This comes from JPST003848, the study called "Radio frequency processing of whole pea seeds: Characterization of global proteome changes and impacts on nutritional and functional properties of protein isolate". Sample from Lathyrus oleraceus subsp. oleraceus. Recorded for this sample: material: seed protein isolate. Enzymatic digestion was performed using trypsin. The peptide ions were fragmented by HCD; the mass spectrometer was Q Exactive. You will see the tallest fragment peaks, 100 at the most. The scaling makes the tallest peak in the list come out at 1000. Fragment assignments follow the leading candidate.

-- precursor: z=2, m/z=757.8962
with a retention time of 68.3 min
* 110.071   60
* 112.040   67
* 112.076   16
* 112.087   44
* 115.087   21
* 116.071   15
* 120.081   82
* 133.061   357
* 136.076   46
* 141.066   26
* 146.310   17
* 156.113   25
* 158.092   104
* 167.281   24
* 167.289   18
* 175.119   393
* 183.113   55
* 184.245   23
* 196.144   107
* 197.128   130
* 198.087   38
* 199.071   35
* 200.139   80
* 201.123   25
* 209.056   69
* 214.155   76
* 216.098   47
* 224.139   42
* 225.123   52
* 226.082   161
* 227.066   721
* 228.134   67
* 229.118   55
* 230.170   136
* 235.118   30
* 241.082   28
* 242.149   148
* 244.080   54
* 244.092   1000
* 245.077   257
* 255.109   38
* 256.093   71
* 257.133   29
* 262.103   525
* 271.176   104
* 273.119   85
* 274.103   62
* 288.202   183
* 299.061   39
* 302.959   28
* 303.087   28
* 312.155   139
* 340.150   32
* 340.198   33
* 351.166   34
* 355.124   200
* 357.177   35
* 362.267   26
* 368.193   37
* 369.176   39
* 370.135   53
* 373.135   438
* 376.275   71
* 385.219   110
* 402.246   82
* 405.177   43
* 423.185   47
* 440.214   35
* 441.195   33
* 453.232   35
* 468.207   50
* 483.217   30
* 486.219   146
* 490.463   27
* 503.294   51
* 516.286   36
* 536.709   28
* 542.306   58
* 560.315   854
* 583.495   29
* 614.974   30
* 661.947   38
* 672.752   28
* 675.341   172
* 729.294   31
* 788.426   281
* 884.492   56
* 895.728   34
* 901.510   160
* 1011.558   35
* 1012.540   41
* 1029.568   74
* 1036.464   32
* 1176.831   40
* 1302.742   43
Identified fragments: y1 = 175.119; y2 = 288.202; y3 = 402.246; y4 = 503.294; y5 = 560.315; y6 = 675.341; y7 = 788.426; y8 = 901.510; y9 = 1029.568; b2 = 245.077; b3 = 373.135; b4 = 486.219; y1-17 = 158.092; y2-17 = 271.176; y3-17 = 385.219; y5-18 = 542.306; y9-18 = 1011.558; y9-17 = 1012.540; b2-18 = 227.066; b3-18 = 355.124; b4-18 = 468.207; internal-TN-18 = 198.087; internal-NL-28 = 200.139; internal-LD-28 = 201.123; internal-QL-28 = 214.155; internal-TN = 216.098; internal-NL = 228.134; internal-LD = 229.118; internal-QL = 242.149; internal-DQ = 244.092; internal-GTN-18 = 255.109; internal-DGT-18 = 256.093; internal-GTN = 273.119; internal-DGT = 274.103; internal-DQL = 357.177; imm(R-17) = 112.087
Top candidate: (+42.01)-SDQLQILDGTNLR
Confidence: 0.99
Elemental formula: C63H107N19O24 | Mass error: +2.8 ppm | Intensity explained: 65% | Bonds covered: 11 of 12 | Precursor neutral mass: 1513.778 Da | Order not fixed by the main ion series: S1-D2